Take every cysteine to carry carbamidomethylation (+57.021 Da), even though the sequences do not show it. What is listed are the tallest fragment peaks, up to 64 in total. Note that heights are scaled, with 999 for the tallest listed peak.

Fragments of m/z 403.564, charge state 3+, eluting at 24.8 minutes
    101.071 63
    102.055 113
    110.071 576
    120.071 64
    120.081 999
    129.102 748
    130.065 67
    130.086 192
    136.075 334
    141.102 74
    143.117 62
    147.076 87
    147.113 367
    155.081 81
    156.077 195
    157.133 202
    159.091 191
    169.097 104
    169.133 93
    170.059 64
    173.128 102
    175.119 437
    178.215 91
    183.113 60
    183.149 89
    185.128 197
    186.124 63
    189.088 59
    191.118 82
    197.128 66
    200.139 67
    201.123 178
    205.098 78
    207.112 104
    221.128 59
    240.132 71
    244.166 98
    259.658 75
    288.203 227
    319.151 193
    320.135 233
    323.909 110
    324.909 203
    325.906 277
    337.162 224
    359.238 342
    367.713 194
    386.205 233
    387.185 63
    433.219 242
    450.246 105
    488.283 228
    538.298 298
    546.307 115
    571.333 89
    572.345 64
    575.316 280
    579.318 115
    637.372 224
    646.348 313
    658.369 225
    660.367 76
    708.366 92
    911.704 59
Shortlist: {"QAHILASEALR": "99%"}
Mods: none | Matched intensity: 32% | Backbone bonds with an ion: 8 of 10 | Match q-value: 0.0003 | Measured neutral mass: 1207.670 Da | Specificity: one end was not made by the enzyme | Stretches of unproven order: Q1-H3
Assignments:
  101.07 a1
  102.06 immonium E
  110.07 immonium H
  175.12 y1
  288.20 y2
  319.15 b3-H2O
  320.14 b3-NH3
  337.16 b3
  359.24 y3
  433.22 b4-NH3
  450.25 b4
  488.28 y4
  546.31 b5-NH3
  575.32 y5
  646.35 y6

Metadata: Experimental condition: run type: standard; material: synthetic tryptic peptide pool. Instrument: Orbitrap Fusion ETD (fragmentation by HCD). The sample consists of synthetic peptides.